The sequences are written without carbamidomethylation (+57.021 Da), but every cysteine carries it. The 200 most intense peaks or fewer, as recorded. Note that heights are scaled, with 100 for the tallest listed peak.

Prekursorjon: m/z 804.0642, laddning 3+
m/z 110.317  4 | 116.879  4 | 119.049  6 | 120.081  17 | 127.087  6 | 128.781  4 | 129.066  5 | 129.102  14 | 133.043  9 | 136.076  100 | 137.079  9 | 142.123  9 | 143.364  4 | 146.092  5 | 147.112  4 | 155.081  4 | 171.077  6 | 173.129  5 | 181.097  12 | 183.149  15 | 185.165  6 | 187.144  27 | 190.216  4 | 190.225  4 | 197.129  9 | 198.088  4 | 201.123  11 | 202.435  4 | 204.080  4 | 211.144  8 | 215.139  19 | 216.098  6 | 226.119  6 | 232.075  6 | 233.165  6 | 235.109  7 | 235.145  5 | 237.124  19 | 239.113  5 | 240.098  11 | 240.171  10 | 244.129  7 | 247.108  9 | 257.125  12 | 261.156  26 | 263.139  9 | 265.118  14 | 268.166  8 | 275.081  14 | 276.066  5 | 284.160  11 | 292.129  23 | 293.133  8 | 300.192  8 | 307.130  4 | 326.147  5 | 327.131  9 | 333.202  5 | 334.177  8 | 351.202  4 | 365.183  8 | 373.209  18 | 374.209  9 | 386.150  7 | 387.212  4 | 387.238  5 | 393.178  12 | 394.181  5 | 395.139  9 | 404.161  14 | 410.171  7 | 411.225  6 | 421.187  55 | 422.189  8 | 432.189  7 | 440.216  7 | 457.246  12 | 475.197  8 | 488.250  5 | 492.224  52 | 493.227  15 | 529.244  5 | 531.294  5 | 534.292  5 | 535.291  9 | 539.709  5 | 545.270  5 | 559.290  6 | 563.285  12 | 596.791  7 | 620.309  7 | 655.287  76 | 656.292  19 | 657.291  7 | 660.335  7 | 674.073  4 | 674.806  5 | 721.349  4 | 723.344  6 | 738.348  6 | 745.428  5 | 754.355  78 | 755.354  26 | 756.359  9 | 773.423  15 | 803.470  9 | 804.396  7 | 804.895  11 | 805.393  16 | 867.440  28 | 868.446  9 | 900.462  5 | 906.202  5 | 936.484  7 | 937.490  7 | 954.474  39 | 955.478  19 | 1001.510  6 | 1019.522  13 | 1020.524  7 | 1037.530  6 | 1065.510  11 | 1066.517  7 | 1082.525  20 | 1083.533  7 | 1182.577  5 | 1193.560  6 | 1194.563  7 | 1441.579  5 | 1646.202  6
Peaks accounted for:
147.112 → y_1
261.156 → y_2
421.187 → y_3
492.224 → y_4
655.287 → y_5
754.355 → y_6
867.440 → y_7
954.474 → y_8
1082.525 → y_9
215.139 → b_2
563.285 → b_6
660.335 → b_7
773.423 → b_8
936.484 → b_9
1037.530 → b_10
129.102 → y_1-18
244.129 → y_2-17
404.161 → y_3-17
475.197 → y_4-17
1065.510 → y_9-17
1193.560 → y_10-17
596.791 → y_10-18^2
197.129 → b_2-18
284.160 → b_3-18
488.250 → b_5-18
545.270 → b_6-18
1019.522 → b_10-18
1182.577 → b_11-18
187.144 → a_2
535.291 → a_6
745.428 → a_8
127.087 → internal GP-28
155.081 → internal GP
173.129 → internal SI-28
183.149 → internal PI-28
198.088 → internal QS-18
201.123 → internal SI
204.080 → internal AC-28
211.144 → internal PI
216.098 → internal QS
232.075 → internal AC
235.109 → internal YA
235.145 → internal VY-28
237.124 → internal YT-28
247.108 → internal YT-18
257.125 → internal QQ
263.139 → internal VY
265.118 → internal YT
268.166 → internal GPI
275.081 → internal CN
292.129 → internal YQ
300.192 → internal SIV
334.177 → internal VYA
374.209 → internal PIY
393.178 → internal TYQ
395.139 → internal YAC
120.081 → immonium F
133.043 → immonium C(cam)
136.076 → immonium Y
137.079 → immonium Y+i
293.133 → internal YQ+i
394.181 → internal TYQ+i
422.189 → y_3+i
493.227 → y_4+i
656.292 → y_5+i
657.291 → y_5+2i
755.354 → y_6+i
756.359 → y_6+2i
868.446 → y_7+i
937.490 → b_9+i
955.478 → y_8+i
1020.524 → b_10-18+i
1066.517 → y_9-17+i
1083.533 → y_9+i
1194.563 → y_10-17+i
Candidates, best first:
  ITSGFGPIYTYQQSIVYACNK (firm)
Elemental formula: C110H164N26O33S
Calculated mass: 2409.1675 Da
Precursor mass error: +1.4 ppm
Share of listed intensity explained: 76%
Bond coverage: 15 of 20
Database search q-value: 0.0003
Order not shown by the fragments: I1-T2, S3-G6, Y11-Q12

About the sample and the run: Digestion protease: trypsin. Instrument: Q Exactive.